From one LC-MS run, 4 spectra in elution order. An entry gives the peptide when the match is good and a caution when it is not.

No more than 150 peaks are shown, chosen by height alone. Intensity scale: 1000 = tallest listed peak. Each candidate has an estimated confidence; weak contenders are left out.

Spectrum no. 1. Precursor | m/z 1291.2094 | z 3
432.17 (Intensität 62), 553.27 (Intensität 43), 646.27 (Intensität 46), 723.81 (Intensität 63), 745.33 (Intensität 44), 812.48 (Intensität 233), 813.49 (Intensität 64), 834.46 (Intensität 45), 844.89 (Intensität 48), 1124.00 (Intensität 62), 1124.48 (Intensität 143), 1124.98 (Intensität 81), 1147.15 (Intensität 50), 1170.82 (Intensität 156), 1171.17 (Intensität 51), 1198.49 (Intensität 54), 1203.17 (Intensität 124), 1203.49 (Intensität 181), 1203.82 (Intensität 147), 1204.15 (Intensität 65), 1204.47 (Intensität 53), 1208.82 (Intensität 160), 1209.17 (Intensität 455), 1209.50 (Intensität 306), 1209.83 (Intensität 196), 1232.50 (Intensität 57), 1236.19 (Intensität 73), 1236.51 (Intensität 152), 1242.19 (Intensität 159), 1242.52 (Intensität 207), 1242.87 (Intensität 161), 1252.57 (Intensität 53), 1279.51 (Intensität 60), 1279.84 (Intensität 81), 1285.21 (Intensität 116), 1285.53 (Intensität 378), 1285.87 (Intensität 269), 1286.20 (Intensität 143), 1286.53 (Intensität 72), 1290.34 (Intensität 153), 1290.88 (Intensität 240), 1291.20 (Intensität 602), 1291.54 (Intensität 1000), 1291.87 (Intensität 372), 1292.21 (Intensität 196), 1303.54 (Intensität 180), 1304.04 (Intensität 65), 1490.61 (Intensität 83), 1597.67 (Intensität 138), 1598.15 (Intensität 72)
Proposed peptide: TGEHKNQNSQQGHNQNN(deam)QSDNEDKMDVDSSAADVE (less likely) / TGEHKNQNSQQGHNQN(deam)NQSDNEDKMDVDSSAADVE (less likely) / TGEHKNQNSQQGHNQNNQSDN(deam)EDKMDVDSSAADVE (less likely) / TGEHKNQNSQQGHNQNNQ(deam)SDNEDKMDVDSSAADVE (less likely)
Observed mass: 3870.606 Da
Marked peaks, assuming the first:
ion	m/z
b_5	553.27
b_15++	844.89
b_20++	1124.48
b_20++ 13C	1124.98
b_11	1252.57
parent-H2O+++	1285.21
parent-NH3+++	1285.53
parent-NH3+++ 13C	1285.87
parent-NH3+++ 13C2	1286.20
parent-NH3+++ 13C3	1286.53
b_23++	1303.54
b_23++ 13C	1304.04
b_26++	1490.61
b_28++	1597.67

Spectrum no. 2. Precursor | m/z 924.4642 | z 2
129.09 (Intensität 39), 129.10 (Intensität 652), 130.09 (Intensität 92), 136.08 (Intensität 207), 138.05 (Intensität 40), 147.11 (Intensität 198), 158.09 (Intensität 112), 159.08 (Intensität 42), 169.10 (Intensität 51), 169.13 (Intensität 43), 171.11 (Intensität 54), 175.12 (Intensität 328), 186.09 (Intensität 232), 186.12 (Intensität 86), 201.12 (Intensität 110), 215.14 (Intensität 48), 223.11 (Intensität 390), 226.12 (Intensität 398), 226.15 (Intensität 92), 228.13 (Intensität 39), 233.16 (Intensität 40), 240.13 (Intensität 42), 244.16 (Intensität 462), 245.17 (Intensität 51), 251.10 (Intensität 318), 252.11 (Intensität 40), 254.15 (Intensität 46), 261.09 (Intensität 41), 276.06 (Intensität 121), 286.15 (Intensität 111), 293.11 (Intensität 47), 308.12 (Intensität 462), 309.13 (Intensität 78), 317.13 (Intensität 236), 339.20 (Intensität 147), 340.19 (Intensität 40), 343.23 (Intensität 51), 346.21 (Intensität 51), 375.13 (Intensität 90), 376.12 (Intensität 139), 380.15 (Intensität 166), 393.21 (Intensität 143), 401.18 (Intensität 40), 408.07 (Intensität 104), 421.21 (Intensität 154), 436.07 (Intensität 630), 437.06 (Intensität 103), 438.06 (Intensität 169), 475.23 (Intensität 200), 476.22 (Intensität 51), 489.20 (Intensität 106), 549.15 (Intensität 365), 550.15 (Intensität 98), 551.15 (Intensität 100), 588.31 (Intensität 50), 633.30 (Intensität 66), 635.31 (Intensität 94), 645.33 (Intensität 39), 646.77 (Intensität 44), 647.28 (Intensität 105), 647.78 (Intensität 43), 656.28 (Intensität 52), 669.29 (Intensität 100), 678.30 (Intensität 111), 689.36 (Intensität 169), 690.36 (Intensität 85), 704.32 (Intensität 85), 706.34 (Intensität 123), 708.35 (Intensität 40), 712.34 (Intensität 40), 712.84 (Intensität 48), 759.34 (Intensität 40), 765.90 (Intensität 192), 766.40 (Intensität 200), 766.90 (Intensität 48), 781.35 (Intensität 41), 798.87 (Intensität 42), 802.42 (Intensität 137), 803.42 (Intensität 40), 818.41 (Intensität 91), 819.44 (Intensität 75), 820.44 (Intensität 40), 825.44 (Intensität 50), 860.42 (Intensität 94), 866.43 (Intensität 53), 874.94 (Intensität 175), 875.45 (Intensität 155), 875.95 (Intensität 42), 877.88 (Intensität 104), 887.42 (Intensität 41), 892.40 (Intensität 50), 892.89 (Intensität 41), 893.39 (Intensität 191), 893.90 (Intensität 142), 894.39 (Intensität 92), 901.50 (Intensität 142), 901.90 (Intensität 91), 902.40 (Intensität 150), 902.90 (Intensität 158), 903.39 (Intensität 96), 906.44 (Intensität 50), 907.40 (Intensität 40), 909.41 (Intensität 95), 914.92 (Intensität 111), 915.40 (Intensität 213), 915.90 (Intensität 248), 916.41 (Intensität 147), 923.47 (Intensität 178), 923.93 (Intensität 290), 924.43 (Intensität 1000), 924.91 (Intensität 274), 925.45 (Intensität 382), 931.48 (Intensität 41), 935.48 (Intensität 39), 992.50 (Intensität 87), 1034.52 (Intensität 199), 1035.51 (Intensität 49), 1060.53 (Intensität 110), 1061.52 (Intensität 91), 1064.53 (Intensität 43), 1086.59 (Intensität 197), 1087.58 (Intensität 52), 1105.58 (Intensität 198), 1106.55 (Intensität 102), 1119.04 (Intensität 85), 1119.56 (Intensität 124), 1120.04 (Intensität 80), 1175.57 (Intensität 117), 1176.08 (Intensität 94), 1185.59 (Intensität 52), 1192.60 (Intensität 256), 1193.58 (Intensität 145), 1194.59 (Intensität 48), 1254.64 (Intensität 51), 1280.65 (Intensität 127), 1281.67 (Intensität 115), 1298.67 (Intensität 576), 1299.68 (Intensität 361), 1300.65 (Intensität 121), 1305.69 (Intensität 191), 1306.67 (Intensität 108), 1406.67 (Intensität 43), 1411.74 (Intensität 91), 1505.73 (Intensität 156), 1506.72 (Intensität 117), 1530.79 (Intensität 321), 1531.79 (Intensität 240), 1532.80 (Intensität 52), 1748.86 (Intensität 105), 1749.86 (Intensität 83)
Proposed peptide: NAMPQLSASQLASAMGAAK via the M+1 peak (almost certain)
Monoisotopic mass: 1845.9077 Da
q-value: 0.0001
Observed mass: 1846.914 Da (M+1 peak)
Marked peaks:
ion	m/z
y_1-H2O	129.10
y_1-NH3	130.09
y_1	147.11
a_2	158.09
b_2	186.09
y_2-NH3	201.12
b_3	317.13
y_4	346.21
y_7	635.31
y_8	706.34
y_16++	765.90
y_16++ 13C	766.40
y_16++ 13C2	766.90
y_9-NH3	802.42
y_9-NH3 13C	803.42
y_9	819.44
y_9 13C	820.44
y_11	1034.52
y_12	1105.58
y_13-NH3	1175.57
y_13	1192.60
y_14	1305.69
y_16	1530.79
y_16 13C	1531.79
y_16 13C2	1532.80

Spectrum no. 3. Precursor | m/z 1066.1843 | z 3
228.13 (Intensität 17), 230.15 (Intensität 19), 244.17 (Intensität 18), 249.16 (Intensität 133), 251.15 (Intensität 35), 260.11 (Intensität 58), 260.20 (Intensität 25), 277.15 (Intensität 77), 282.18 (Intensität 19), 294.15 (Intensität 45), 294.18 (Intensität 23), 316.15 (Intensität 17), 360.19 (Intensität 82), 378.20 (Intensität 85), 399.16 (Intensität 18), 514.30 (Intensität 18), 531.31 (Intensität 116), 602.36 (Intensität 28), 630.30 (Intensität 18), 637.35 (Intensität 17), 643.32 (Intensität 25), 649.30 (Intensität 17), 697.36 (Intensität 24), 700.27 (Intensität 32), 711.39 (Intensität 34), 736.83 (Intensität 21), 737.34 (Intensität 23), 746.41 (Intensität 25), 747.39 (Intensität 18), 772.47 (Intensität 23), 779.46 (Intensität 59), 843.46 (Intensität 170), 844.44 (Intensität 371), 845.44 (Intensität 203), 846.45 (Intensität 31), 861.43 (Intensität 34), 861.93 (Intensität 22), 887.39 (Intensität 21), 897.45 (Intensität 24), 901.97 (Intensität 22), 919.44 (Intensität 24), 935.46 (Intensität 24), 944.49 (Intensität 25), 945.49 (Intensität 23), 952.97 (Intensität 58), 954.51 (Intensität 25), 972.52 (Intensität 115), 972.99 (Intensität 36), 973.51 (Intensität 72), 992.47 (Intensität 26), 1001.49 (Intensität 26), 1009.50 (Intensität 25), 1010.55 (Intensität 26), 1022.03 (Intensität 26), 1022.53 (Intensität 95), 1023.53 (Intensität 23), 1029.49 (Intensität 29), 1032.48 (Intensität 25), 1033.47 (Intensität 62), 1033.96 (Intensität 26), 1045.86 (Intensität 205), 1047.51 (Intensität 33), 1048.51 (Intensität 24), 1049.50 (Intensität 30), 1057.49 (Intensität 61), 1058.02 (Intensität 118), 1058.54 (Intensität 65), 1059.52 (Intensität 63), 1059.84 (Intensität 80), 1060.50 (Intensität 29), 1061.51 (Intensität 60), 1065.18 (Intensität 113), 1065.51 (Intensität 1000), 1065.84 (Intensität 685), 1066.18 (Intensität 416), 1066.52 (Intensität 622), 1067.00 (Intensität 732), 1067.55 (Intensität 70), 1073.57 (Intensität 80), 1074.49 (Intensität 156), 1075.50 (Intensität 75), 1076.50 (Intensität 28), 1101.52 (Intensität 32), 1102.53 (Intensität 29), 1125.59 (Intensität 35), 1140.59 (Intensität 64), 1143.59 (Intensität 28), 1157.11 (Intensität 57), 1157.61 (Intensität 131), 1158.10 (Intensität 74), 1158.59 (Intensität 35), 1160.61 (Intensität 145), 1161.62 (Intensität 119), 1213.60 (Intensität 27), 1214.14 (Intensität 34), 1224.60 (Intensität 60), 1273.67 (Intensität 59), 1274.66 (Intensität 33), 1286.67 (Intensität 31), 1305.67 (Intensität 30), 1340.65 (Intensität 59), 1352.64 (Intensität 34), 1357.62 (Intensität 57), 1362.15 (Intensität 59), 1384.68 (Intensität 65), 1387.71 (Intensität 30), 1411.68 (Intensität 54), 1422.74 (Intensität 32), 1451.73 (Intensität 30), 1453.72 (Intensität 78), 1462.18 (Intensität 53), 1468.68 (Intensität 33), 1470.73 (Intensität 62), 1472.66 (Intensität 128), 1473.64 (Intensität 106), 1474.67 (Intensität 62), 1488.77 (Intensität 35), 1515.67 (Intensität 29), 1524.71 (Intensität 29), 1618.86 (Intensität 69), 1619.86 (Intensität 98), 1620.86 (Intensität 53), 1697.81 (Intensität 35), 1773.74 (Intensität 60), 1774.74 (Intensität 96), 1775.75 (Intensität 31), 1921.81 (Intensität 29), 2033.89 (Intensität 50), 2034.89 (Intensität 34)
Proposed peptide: VC(cam)IEGERETPWDWDFLSTKPSEPSSIK via the M+3 peak (highly likely)
Monoisotopic mass: 3192.5074 Da
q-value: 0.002
Observed mass: 3195.531 Da (M+3 peak)
Marked peaks:
ion	m/z
b_2	260.11
y_2	260.20
internal PWD	399.16
y_5	531.31
y_12++	637.35
y_6-NH3	643.32
internal PWDWD	700.27
b_12++	736.83
y_7	747.39
y_8	844.44
y_8 13C	845.44
y_8 13C2	846.45
y_15++	861.43
y_15++ 13C	861.93
b_14++	887.39
y_9-H2O	954.51
y_9	972.52
y_18++	1060.50
parent+++	1065.18
parent+++ 13C	1065.51
y_10	1073.57
b_9	1074.49
b_9 13C	1075.50
b_9 13C2	1076.50
y_11-NH3	1143.59
y_11	1160.61
y_11 13C	1161.62
b_11	1357.62
b_12	1472.66
b_26-NH3++	1515.67
b_14	1773.74
b_14 13C	1774.74
b_14 13C2	1775.75
b_16	2033.89
b_16 13C	2034.89

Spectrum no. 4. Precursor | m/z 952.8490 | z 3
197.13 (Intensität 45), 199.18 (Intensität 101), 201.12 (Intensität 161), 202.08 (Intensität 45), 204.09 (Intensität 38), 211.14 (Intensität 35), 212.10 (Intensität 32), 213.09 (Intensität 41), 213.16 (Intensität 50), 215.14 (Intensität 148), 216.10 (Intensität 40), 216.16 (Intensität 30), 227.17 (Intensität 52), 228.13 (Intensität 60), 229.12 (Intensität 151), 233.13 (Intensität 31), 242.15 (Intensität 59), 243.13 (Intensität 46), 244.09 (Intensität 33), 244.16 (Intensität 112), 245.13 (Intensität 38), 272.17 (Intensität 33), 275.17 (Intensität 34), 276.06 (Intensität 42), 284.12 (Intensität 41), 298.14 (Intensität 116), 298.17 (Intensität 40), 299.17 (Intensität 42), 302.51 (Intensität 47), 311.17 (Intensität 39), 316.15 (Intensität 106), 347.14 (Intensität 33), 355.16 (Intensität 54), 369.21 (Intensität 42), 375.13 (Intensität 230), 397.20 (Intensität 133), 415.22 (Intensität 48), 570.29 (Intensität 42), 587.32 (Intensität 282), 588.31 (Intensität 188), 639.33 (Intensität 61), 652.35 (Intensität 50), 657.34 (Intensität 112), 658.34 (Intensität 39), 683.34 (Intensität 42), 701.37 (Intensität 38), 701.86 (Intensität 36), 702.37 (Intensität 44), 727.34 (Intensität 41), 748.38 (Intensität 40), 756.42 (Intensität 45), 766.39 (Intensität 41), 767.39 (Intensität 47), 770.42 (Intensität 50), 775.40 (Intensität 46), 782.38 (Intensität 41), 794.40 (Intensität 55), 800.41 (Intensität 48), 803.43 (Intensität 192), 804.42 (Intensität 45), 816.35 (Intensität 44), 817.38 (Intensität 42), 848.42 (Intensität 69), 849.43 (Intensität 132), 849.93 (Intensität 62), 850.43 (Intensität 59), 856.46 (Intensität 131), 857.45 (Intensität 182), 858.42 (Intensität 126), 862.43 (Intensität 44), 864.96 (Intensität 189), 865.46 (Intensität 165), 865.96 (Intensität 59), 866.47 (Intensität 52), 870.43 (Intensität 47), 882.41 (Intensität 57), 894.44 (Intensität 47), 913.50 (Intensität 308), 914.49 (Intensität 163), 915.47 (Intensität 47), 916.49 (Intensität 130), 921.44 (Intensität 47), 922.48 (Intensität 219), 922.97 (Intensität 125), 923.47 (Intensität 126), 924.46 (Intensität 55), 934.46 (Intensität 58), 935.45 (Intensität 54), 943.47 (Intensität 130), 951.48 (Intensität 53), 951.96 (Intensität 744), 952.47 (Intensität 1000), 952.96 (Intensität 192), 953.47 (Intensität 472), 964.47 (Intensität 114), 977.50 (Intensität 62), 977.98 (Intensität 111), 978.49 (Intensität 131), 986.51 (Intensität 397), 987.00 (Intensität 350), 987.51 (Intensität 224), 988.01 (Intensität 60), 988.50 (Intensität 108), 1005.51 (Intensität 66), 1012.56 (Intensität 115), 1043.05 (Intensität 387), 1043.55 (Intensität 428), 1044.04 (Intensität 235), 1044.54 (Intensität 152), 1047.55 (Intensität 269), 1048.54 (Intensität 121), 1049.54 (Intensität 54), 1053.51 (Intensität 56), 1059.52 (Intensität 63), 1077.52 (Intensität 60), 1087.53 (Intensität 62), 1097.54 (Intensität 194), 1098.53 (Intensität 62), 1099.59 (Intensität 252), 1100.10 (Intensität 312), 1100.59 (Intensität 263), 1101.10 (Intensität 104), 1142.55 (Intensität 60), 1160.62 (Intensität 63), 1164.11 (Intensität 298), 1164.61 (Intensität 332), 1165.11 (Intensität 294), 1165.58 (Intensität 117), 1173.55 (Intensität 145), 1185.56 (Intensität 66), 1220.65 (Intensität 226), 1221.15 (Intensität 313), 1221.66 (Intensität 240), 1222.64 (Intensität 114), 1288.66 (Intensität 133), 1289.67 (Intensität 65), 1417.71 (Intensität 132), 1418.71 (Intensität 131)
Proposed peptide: LDSVLELIQDQQQEISELRIEVTR via the M+2 peak (highly likely)
Monoisotopic mass: 2853.5084 Da
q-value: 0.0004
Observed mass: 2855.525 Da (M+2 peak)
Marked peaks:
ion	m/z
a_2	201.12
b_2	229.12
b_3-H2O	298.14
b_3	316.15
b_4-H2O	397.20
b_4	415.22
b_6-H2O	639.33
b_6	657.34
b_6 13C	658.34
b_7	770.42
y_14-NH3++	856.46
y_14++	864.96
y_14++ 13C	865.46
y_14++ 13C2	865.96
y_15++	922.48
y_16-H2O++	977.50
y_16-NH3++	977.98
y_16-NH3++ 13C	978.49
y_16++	986.51
y_17++	1043.05
y_17++ 13C	1043.55
y_17++ 13C2	1044.04
y_17++ 13C3	1044.54
y_18++	1099.59
y_18++ 13C	1100.10
y_18++ 13C2	1100.59
y_18++ 13C3	1101.10
y_19++	1164.11
y_19++ 13C	1164.61
y_19++ 13C2	1165.11
y_20++	1220.65
y_20++ 13C	1221.15
y_20++ 13C2	1221.66

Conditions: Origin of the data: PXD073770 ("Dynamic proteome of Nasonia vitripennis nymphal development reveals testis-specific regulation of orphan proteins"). The sample under study is from Nasonia vitripennis. Proteolytic enzyme: trypsin. Data were collected on Q Exactive HF.